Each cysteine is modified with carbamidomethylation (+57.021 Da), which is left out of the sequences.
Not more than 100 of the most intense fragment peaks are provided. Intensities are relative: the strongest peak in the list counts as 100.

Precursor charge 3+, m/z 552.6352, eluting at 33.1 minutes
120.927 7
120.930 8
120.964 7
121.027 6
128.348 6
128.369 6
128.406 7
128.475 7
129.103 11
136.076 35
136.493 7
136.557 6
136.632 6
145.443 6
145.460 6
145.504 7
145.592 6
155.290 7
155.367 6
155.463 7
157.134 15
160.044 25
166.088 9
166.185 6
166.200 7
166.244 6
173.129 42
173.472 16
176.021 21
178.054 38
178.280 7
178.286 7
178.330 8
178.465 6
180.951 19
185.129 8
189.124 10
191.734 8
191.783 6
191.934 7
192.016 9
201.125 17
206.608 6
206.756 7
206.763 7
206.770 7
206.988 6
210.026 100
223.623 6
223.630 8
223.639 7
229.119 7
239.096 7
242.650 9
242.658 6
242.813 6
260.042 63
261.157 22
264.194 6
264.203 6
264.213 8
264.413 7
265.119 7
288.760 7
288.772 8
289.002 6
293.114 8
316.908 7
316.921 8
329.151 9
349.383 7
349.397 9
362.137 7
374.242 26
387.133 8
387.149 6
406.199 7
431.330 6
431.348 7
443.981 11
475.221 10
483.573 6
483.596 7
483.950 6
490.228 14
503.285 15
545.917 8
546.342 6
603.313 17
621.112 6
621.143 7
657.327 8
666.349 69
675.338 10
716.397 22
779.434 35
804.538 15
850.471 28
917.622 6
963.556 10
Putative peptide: TVIDYTLAIYELGGK, 99%
Elemental formula: C77H122N16O24
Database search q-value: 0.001
Residues whose order the peaks leave open: T1-V2, I3-T6, G13-K15
Identified fragments:
y_3	261.157
y_4	374.242
y_5	503.285
y_6	666.349
y_7	779.434
y_8	850.471
y_9	963.556
b_2	201.125
y_1-H2O	129.103
b_6-H2O	675.338
a_2	173.129
int. IYE	406.199
imm Y	136.076

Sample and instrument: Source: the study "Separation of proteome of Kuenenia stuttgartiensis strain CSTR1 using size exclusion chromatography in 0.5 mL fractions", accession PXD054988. Species: Candidatus Kuenenia stuttgartensis. The sample: run type: fraction series; strain: CSTR1; material: cell extract; extract: size exclusion fraction F3 (0.5 mL); fraction: F3. Peptides were produced with trypsin as the protease. Instrument: Orbitrap Fusion; fragmentation: HCD.